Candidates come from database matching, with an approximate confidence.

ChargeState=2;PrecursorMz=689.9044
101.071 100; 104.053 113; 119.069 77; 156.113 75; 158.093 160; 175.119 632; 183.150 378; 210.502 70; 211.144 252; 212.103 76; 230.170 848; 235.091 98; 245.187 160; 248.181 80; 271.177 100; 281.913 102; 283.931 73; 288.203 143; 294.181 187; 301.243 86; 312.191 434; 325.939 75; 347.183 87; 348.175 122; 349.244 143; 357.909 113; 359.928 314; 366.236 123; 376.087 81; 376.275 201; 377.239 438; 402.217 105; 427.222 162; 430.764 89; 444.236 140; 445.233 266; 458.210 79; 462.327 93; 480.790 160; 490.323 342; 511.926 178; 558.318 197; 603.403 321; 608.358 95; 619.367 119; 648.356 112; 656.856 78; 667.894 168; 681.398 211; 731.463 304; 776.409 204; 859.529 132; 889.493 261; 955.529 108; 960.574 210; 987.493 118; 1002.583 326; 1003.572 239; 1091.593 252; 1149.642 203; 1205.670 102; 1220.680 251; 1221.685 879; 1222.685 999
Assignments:
m/z 175.119: y1 +R
m/z 288.203: y2 +L
m/z 648.356: y5 +QTM
m/z 776.409: y6 +Q
m/z 889.493: y7 +L
m/z 1002.583: y8 +L
m/z 377.239: b1 +[+229.1629]-F
m/z 490.323: b2 +L
m/z 603.403: b3 +L
m/z 731.463: b4 +Q
m/z 859.529: b5 +Q
m/z 960.574: b6 +T
m/z 158.093: y1-NH3
m/z 271.177: y2-NH3
m/z 402.217: y3-NH3
m/z 349.244: a1
m/z 462.327: a2
m/z 681.398: precursor-NH3^2
m/z 101.071: imm(Q)
m/z 104.053: imm(M)
m/z 230.170: cleaved tag
Plausible peptides:
* [+229.1629]-FLLQQTMLR: 0.99
Modifications: a TMT 6/10/11-plex tag on the N-terminus
Molecular formula: C60[13C]4H108N15[15N]O15S
Calculated mass: 1377.8005 Da
Precursor mass error: -4.6 ppm
Source protein: Lactoylglutathione lyase (Glo1, Q9CPU0)
Protein's organism: Mus musculus
Observed mass: 1377.794 Da
Specificity: one end was not made by the enzyme
Order not shown by the fragments: none

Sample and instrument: In terms of species, the sample is from Mus musculus. The sample: material: brain; tmt mix: wobbler and wild type; fraction: 12. Proteolysis: trypsin. What were the spectra measured on? Q Exactive.